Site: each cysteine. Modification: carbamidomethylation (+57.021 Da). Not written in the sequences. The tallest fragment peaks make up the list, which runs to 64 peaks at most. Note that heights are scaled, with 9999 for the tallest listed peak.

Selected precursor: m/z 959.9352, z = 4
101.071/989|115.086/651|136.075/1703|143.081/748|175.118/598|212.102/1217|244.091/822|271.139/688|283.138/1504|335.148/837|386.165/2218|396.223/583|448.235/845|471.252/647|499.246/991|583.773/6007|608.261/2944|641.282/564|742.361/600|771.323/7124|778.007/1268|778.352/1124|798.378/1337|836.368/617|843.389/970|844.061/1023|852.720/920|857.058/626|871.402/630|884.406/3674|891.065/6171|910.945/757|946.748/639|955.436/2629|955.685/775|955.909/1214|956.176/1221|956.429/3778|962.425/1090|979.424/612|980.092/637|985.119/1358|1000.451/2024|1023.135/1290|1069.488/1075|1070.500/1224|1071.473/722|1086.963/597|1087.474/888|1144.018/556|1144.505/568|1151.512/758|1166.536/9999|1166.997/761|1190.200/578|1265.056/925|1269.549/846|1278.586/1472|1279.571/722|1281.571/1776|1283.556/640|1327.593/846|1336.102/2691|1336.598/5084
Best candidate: AAQDIKDEEPGDLGRPKPECEGYDPNALYCICR - 0.99
Elemental formula: C161H250N46O57S3
Monoisotopic mass: 3835.7240 Da
Share of listed intensity explained: 77%
Cleavages seen: 20 of 32
Taxon: Homo sapiens
Peak identities:
101.071/989 imm Q|115.086/651 a2|136.075/1703 imm Y|143.081/748 b2|175.118/598 y1|212.102/1217 internal PN|244.091/822 internal QD|271.139/688 b3|283.138/1504 internal PNA|335.148/837 y2|386.165/2218 b4|396.223/583 internal PNAL|448.235/845 y3|471.252/647 a5|499.246/991 b5|583.773/6007 y9(2+)|608.261/2944 y4|641.282/564 y10(2+)|742.361/600 b7|771.323/7124 y5|778.007/1268 none|778.352/1124 none|798.378/1337 b15(2+)|836.368/617 none|843.389/970 none|844.061/1023 none|852.720/920 b23(3+)|857.058/626 none|871.402/630 b8|884.406/3674 y6|891.065/6171 b24(3+)|910.945/757 b17(2+)|946.748/639 none|955.436/2629 y7|955.685/775 precursor-NH3(4+)|955.909/1214 none|956.176/1221 none|956.429/3778 none|962.425/1090 none|979.424/612 none|980.092/637 none|985.119/1358 b27(3+)|1000.451/2024 b9|1023.135/1290 none|1069.488/1075 y8|1070.500/1224 y8 iso1|1071.473/722 none|1086.963/597 none|1087.474/888 none|1144.018/556 none|1144.505/568 none|1151.512/758 none|1166.536/9999 y9|1166.997/761 none|1190.200/578 none|1265.056/925 none|1269.549/846 b12|1278.586/1472 b23(2+)|1279.571/722 precursor(3+)|1281.571/1776 y10|1283.556/640 none|1327.593/846 b24-NH3(2+)|1336.102/2691 b24(2+)|1336.598/5084 b24(2+) iso1

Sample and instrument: Source species: Homo sapiens. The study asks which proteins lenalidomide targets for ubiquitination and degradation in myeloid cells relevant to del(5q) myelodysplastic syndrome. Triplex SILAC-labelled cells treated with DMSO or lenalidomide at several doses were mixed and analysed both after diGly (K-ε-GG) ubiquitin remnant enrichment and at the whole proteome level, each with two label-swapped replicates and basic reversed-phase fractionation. Conditions of this sample: extract: whole proteome; method: triplex SILAC (light/medium/heavy), basic reversed-phase fractionation, Q Exactive; silac mix: light lenalidomide 1 uM, medium lenalidomide 10 uM, heavy DMSO; fraction: 21. For digestion, trypsin was used. Precursors were fragmented using HCD.